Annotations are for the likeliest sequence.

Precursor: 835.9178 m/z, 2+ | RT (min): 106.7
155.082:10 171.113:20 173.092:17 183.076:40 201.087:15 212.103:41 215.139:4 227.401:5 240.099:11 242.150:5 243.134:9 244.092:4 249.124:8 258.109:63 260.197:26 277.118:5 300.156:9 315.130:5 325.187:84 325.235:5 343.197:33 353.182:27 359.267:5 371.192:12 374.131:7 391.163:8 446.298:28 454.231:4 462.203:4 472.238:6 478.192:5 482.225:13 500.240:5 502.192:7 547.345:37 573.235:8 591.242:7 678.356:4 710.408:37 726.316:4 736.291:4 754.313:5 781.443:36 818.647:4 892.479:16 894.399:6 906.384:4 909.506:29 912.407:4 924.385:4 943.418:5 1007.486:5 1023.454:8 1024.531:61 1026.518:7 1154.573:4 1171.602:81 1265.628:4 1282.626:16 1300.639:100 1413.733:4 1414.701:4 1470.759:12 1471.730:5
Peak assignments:
y2 260.197
y3 359.267
y4 446.298
y5 547.345
y6 710.408
y7 781.443
y8 909.506
y9 1024.531
y10 1171.602
y11 1300.639
y12 1413.733
y13 1470.759
b2 201.087
b3 258.109
b4 371.192
b5 500.240
y8-17 892.479
y10-17 1154.573
y11-18 1282.626
b2-18 183.076
b3-18 240.099
b4-18 353.182
b5-18 482.225
b9-18 943.418
a2 173.092
a4 343.197
a5 472.238
internal GI 171.113
internal IE-28 215.139
internal AGI 242.150
internal IE 243.134
internal DQ 244.092
internal EF-28 249.124
internal EF 277.118
internal GIE 300.156
internal DQA 315.130
internal FDQ 391.163
internal DQAY 478.192
Best hit: EAGIEFDQAYTSVLK
Probability correct: 99%
Next best: none
Formula: C75H115N17O26 | Mass error: +0.7 ppm | Backbone bonds with an ion: 12 of 14 | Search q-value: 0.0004 | Observed mass: 1669.821 Da

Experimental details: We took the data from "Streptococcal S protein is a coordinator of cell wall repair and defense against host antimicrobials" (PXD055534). Organism(s): Streptococcus pneumoniae D39. The sample: strain: D39; material: cell lysate; medium: C+Y medium; time: exponential phase (OD600 0.2); extract: GFP-Trap pull-down. The digestion used trypsin. Mass spectrometer: Orbitrap Exploris 480.